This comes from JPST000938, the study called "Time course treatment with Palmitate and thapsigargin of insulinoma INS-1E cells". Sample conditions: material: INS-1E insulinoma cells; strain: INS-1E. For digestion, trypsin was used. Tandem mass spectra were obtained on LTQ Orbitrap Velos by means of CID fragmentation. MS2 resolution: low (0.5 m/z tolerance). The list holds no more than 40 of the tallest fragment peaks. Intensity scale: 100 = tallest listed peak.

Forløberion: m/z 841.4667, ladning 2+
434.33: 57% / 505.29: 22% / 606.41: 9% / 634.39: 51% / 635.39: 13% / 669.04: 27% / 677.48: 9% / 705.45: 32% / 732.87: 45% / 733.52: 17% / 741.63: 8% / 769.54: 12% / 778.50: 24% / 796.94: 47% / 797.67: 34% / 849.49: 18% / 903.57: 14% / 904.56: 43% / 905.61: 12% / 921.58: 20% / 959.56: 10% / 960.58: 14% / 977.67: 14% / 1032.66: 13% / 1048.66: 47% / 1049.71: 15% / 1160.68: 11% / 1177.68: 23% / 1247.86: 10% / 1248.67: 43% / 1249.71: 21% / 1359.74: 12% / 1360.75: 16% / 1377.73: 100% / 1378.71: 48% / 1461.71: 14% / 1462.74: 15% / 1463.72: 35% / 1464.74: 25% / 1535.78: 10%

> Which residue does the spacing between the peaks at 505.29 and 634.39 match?
Measured gap 129.10 versus residue mass 129.04: a match to glutamate (E).

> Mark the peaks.
434.33 (b1), 634.39 (b3), 796.94 (b9++), 1048.66 (y7), 732.87 (b8++), 1248.67 (y9), 904.56 (b6), 705.45 (b4), 669.04 (b7++), 778.50 (y4), 1177.68 (y8), 505.29 (b2), 1249.71 (y9 isotope), 849.49 (y5), 1049.71 (y7 isotope), 977.67 (y6), 960.58 (y6-NH3), 635.39 (b3 isotope), 905.61 (b6 isotope), 1160.68 (y8-NH3), 959.56 (y6-H2O), 677.48 (a4), 606.41 (a3)

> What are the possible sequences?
{"(itraq8)-EAEAQAK(itraq8)QQA": "near certain, 99%"}

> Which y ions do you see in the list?
y4, y5, y6, y7, y8 and y9.

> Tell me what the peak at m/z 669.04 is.
The peak at m/z 669.04 is assigned to b7++, which represents the first 7 residues (EAEAQAK), charge 2+.